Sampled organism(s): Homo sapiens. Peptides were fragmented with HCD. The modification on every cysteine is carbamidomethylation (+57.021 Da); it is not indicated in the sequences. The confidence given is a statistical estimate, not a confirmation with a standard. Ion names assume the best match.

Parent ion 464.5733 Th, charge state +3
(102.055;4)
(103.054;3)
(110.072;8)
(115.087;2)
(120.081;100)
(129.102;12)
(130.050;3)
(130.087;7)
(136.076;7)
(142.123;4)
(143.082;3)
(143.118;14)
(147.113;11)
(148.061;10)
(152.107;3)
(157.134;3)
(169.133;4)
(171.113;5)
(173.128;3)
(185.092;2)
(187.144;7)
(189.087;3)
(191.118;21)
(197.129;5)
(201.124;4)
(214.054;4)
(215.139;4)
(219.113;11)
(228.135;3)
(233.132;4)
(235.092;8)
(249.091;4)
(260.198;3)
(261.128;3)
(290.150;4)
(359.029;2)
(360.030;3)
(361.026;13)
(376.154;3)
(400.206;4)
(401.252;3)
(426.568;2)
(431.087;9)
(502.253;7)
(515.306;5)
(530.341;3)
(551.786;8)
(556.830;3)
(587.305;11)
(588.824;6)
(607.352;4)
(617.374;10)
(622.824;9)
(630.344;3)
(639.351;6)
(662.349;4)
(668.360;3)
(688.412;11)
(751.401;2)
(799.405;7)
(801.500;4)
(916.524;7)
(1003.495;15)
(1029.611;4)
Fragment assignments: 148.061 y1 | 235.092 y2 | 662.349 y6 | 799.405 y7 | 400.206 y7 2+ | 1003.495 y9 | 502.253 y9 2+ | 551.786 y10 2+ | 587.305 y11 2+ | 219.113 b2 | 290.150 b3 | 130.050 y1-H2O | 191.118 a2 | 115.087 int. AA-CO | 143.082 int. AA | 143.118 int. AV-CO | 171.113 int. AV | 187.144 int. LT-CO | 189.087 int. TS | 197.129 int. LT-H2O | 215.139 int. LT | 228.135 int. AVG | 102.055 imm E | 110.072 imm H | 120.081 imm F
Proposed peptide: FAAVGFHRGLTSE
Est. probability: 0.99
Modifications: none; Chemical formula: C63H94N18O18; Calculated monoisotopic mass: 1390.6993 Da; Error: -0.9 ppm; Bonds covered: 7 of 12; Protein match: 17-beta-hydroxysteroid dehydrogenase 13 (HSD17B13, Q7Z5P4); Protein positions: 190-202; Organism: Homo sapiens; Residues the ladder does not order: F1-A2, G5-F6, R8-T11